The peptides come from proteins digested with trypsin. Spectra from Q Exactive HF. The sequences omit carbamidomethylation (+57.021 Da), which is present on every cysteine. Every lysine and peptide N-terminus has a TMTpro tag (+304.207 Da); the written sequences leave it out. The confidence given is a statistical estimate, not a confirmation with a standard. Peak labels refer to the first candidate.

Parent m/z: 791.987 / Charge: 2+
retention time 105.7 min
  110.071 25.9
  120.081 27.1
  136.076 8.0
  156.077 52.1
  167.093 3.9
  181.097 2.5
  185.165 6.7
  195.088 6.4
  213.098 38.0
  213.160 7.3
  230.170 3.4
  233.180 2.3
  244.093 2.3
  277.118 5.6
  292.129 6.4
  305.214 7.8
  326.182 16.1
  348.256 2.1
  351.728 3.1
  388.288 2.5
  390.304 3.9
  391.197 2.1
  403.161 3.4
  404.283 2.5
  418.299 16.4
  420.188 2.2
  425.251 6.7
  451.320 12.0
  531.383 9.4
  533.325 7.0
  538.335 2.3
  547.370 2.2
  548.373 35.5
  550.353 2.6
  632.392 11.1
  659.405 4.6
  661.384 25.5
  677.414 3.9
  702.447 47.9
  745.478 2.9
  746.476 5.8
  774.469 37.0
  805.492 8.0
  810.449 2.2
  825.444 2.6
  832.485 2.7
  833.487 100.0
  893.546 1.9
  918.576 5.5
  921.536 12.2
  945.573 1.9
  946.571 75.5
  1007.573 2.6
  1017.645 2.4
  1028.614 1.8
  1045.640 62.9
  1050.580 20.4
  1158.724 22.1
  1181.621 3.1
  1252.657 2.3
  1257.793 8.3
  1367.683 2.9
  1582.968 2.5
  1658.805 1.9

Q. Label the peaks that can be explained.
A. 156.077 = y1 +H; 213.098 = y2 +G; 326.182 = y3 +L; 425.251 = y4 +V; 538.335 = y5 +I; 418.299 = b1 +L; 531.383 = b2 +L; 702.447 = b4 +GN; 833.487 = b5 +M; 946.571 = b6 +I; 1045.640 = b7 +V; 1158.724 = b8 +I; 1257.793 = b9 +V; 195.088 = y2-H2O; 1028.614 = b7-NH3; 390.304 = a1; 805.492 = a5; 918.576 = a6; 1017.645 = a7; 1582.968 = precursor; 185.165 = int(IV-CO); 213.160 = int(IV); 110.071 = imm(H); 305.214 = intact tag

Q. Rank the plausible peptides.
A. LLGNMIVIVLGH
P(correct): 99%

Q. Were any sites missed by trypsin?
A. None were missed.